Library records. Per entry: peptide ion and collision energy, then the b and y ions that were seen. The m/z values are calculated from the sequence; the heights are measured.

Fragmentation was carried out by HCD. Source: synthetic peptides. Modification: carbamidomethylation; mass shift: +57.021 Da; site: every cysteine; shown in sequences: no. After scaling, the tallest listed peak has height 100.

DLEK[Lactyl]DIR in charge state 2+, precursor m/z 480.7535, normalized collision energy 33
175.119	22	y(1)
229.118	25	b(2)
288.203	85	y(2)
302.177	3	y(4)++
358.161	2	b(3)
366.698	2	y(5)++
403.230	26	y(3)
423.240	2	y(6)++
558.277	1	b(4)
603.346	48	y(4)
732.389	100	y(5)
845.473	1	y(6)

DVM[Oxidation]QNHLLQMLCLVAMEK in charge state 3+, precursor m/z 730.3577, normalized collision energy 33
147.113	31	y(1)
215.103	30	b(2)
276.155	32	y(2)
362.138	19	b(3)
371.153	7	b(6)++
407.196	41	y(3)
427.695	6	b(7)++
478.233	95	y(4)
484.237	14	b(8)++
548.266	37	b(9)++
577.301	67	y(5)
613.786	13	b(10)++
690.385	64	y(6)
741.298	33	b(6)
854.383	47	b(7)
914.468	14	y(15)++
967.467	67	b(8)
1095.525	100	b(9)
1226.566	33	b(10)
1339.650	15	b(11)

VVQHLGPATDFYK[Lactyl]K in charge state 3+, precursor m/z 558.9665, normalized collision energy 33
147.113	34	y(1)
199.144	30	b(2)
317.687	8	b(6)++
327.203	8	b(3)
329.184	16	y(4)++
347.229	100	y(2)
366.214	8	b(7)++
464.262	22	b(4)
510.292	84	y(3)
577.346	28	b(5)
634.367	67	b(6)
657.361	71	y(4)
674.848	17	y(11)++
772.388	56	y(5)
788.412	10	y(13)++
802.457	29	b(8)
873.435	39	y(6)
944.472	22	y(7)
1018.532	21	b(10)
1041.525	22	y(8)
1098.547	43	y(9)
1211.631	21	y(10)

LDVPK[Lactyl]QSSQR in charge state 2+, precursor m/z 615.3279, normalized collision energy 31
175.119	12	y(1)
229.118	37	b(2)
303.154	1	y(5)++
303.178	1	y(2)
313.181	1	b(5)++
328.187	5	b(3)
390.210	6	y(3)
403.212	2	y(6)++
425.239	2	b(4)
451.738	100	y(7)++
477.242	6	y(4)
501.272	13	y(8)++
558.786	1	y(9)++
605.300	20	y(5)
625.356	1	b(5)
753.414	1	b(6)
805.416	11	y(6)
840.446	1	b(7)
902.469	87	y(7)
1001.537	7	y(8)
1055.537	1	b(9)
1116.564	3	y(9)

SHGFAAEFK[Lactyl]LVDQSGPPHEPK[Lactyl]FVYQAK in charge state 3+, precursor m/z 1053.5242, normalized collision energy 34
147.113	55	y(1)
218.150	26	y(2)
225.098	100	b(2)
282.120	34	b(3)
429.188	25	b(4)
500.225	30	b(5)
1047.489	33	b(9)
1052.578	35	y(8)
1053.998	99	b(19)++

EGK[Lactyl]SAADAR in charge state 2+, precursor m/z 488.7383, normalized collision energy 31
175.119	48	y(1)
187.071	13	b(2)
246.156	76	y(2)
361.183	15	y(3)
387.187	26	b(3)
395.706	7	y(7)++
424.217	8	y(8)++
432.220	28	y(4)
474.219	2	b(4)
503.257	40	y(5)
590.289	100	y(6)
616.294	1	b(6)
731.321	1	b(7)
790.405	4	y(7)
847.427	8	y(8)